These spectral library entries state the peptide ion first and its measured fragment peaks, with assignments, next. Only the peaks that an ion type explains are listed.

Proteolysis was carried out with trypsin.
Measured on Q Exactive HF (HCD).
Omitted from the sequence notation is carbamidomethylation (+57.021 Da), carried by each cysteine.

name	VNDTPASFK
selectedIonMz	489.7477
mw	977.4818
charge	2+
m/e	Int.	label
129.102	3	y1-H2O
147.113	12	y1
169.098	24	int. PA
186.123	6	a2
197.092	21	b2-NH3
214.119	27	b2
217.082	5	int. DT
230.076	4	int. ND
294.181	7	y2
312.116	4	b3-NH3
329.144	8	b3
381.211	15	y3
385.174	6	int. DTPA
403.198	5	int. PASF
452.247	4	y4
531.292	5	y5-H2O
549.303	100	y5
650.352	39	y6
765.378	57	y7
862.388	18	y8-NH3
879.418	55	y8
Chance of being right: 0.99

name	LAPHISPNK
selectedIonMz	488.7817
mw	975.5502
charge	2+
m/e	Int.	label
110.072	5	immonium H
129.102	28	y1-H2O
130.087	5	y1-NH3
147.113	11	y1
157.134	15	a2
185.128	11	b2
235.119	32	int. PH
348.196	37	y6 2+
358.209	10	y3
396.722	100	y7 2+
419.242	3	b4
432.244	12	y8 2+
435.234	4	int. PHIS
445.240	14	y4
558.324	22	y5
646.333	5	int. PHISPN
695.381	13	y6
792.432	23	y7
Chance of being right: 0.99